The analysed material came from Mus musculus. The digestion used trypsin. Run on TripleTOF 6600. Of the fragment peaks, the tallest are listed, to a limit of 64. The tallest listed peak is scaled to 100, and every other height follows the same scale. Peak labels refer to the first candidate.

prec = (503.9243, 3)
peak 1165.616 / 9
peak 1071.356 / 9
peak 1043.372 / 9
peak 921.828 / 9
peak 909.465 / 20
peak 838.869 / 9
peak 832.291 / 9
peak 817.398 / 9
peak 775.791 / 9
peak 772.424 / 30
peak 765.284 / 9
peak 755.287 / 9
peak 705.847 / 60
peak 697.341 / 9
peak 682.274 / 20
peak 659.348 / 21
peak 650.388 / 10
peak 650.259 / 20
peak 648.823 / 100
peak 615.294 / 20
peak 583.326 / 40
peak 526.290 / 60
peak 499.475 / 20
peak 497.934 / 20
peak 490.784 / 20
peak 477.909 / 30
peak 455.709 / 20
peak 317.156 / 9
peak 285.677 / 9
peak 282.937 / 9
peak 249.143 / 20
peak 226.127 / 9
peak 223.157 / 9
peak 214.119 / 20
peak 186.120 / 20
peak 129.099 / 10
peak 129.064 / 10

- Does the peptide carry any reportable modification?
  No modifications to list.

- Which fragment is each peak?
  659.348  y6
772.424  y7
909.465  y8
490.784  y9²⁺
526.290  y10²⁺
1165.616  y11
583.326  y11²⁺
648.823  y12²⁺
705.847  y13²⁺
214.119  b2
697.341  y13-NH3²⁺
186.120  a2
317.156  a3
497.934  prec-H2O³⁺

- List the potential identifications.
  VNMNAAHLGGLQER
Probability correct: 99%

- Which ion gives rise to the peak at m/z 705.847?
  m/z 705.847 corresponds to y13²⁺, i.e. the last 13 residues (NMNAAHLGGLQER), charge 2+.

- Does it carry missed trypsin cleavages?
  No.